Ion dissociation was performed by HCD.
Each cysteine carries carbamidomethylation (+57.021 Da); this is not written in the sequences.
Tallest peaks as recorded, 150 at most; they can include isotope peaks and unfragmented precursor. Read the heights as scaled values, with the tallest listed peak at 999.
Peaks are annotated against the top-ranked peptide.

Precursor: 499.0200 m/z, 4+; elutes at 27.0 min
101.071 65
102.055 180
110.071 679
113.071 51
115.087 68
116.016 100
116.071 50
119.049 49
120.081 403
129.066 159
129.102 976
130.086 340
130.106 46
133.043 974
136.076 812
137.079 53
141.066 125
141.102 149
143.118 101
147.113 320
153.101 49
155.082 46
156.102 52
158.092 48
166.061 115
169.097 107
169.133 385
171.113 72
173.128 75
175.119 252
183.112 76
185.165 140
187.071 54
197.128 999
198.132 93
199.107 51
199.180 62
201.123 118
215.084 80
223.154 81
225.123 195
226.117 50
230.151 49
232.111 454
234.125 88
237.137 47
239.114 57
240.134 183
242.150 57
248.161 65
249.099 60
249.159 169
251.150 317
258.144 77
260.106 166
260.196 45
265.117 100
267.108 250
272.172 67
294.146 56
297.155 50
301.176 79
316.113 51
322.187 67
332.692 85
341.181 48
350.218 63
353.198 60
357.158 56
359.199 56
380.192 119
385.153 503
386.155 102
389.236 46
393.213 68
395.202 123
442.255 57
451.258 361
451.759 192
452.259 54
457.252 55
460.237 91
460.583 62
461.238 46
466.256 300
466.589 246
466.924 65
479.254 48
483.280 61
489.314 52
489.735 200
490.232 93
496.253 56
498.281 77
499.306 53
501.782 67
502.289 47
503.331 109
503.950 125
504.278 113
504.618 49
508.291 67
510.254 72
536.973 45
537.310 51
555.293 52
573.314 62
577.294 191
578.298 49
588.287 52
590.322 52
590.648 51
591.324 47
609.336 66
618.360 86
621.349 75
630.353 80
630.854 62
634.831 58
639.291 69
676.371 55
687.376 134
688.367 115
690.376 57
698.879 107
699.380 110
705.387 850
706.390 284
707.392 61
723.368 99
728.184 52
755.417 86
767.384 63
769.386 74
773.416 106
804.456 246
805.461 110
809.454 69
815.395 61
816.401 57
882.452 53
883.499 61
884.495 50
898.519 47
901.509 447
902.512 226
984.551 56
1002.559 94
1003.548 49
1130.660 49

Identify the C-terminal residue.
It is lysine (K).

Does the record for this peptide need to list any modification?
Yes, the peptide has cyclisation to pyroglutamate on the N-terminus.

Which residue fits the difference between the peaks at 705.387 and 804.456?
The observed gap, 99.069, agrees with the residue mass of valine (V), 99.068.

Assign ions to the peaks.
- 147.113: y1 +K
- 248.161: y2 +T
- 503.331: y4 +RV
- 618.360: y5 +D
- 705.387: y6 +S
- 353.198: y6^2+
- 804.456: y7 +V
- 901.509: y8 +P
- 451.258: y8^2+
- 301.176: y8^3+
- 1002.559: y9 +T
- 501.782: y9^2+
- 1130.660: y10 +K
- 630.353: y11^2+ +E
- 698.879: y12^2+ +H
- 466.256: y12^3+
- 755.417: y13^2+ +L
- 503.950: y13^3+
- 536.973: y14^3+ +V
- 590.322: y15^3+ +C
- 225.123: b2 +(pyro)-QL
- 385.153: b3 +C
- 496.253: b8^2+
- 129.102: y1-18
- 130.086: y1-17
- 230.151: y2-18
- 116.071: y2-17^2+
- 687.376: y6-18
- 883.499: y8-18
- 442.255: y8-18^2+
- 984.551: y9-18
- 621.349: y11-18^2+
- 197.128: a2
- 357.158: a3
- 171.113: internal TP-28
- 173.128: internal VT-28
- 183.112: internal VT-18
- 199.107: internal TP
- 201.123: internal VT
- 223.154: internal LH-28
- 232.111: internal CV-28
- 239.114: internal HE-28
- 240.134: internal EK-18
- 249.099: internal HE-18
- 251.150: internal LH
- 258.144: internal EK
- 260.106: internal CV
- 267.108: internal HE
- 350.218: internal VLH
- 380.192: internal LHE
- 395.202: internal HEK
- 101.071: imm. Q
- 102.055: imm. E
- 110.071: imm. H
- 133.043: imm. C(cam)
- 130.106: y1-18 13C
- 198.132: a2 13C
- 386.155: b3 13C
- 451.759: y8^2+ 13C
- 452.259: y8^2+ 13C2
- 466.589: y12^3+ 13C
- 466.924: y12^3+ 13C2
- 502.289: y9^2+ 13C
- 537.310: y14^3+ 13C
- 630.854: y11^2+ 13C
- 699.380: y12^2+ 13C
- 706.390: y6 13C
- 707.392: y6 13C2
- 805.461: y7 13C
- 884.495: y8-18 13C
- 902.512: y8 13C

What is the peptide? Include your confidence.
(pyro)-QLCVLHEKTPVSDRVTK - almost certain, 99%

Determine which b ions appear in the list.
b2, b3 and b8.

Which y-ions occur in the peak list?
y1, y2, y4, y5, y6, y7, y8, y9, y10, y11, y12, y13, y14 and y15.

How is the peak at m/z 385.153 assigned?
m/z 385.153, ion b3, the first 3 residues (QLC), charge 1+.

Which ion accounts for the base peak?
The identity of the m/z 197.128 peak is a2: the first 2 residues (QL), charge 1+, minus CO.